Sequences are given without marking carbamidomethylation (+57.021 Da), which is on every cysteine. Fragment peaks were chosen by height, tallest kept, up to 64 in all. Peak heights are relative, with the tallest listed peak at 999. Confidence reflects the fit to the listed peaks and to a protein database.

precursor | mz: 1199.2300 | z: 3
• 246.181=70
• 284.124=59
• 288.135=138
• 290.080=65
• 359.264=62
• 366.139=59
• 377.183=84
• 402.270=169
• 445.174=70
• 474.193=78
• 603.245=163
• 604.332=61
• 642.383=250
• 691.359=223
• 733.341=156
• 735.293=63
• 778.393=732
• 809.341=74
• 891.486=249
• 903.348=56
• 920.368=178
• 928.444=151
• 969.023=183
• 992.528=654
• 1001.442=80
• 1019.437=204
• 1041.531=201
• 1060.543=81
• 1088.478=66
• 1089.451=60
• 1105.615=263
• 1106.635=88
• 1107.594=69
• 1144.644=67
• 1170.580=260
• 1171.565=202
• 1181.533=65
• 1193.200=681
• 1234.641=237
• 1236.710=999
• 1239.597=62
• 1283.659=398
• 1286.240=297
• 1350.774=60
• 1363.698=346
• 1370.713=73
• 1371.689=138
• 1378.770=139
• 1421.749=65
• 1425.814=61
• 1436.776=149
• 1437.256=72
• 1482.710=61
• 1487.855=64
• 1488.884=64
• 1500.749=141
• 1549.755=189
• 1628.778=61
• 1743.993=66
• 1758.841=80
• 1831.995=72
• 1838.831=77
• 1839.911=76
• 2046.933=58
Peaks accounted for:
246.181  y2
402.270  y4
604.332  y6
691.359  y7
778.393  y8
891.486  y9
992.528  y10
1105.615  y11
1234.641  y12
1363.698  y13
1549.755  y14
1838.831  y16
928.444  b8
1041.531  b9
1170.580  b10
1283.659  b11
1370.713  b12
1628.778  b14
2046.933  b17
1181.533  b19 2+
1482.710  b13-NH3
1193.200  parent-H2O 3+
290.080  internal EC
445.174  internal EWE
Leading candidate: GLIDHQTYLELSEQ(deam)ECEWEEITISSSDGVVK, probability 50% or GLIDHQTYLELSEQECEWEEITISSSDGVVK selected as M+1, probability 45%
A deamidated peptide is hard to tell from a heavier isotope of the unmodified one.
Protein: Plectin (PLEC, Q15149) | Measured neutral mass: 3594.668 Da

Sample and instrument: The sample analysed here came from Homo sapiens. For digestion, trypsin was used. Fragmentation type: HCD.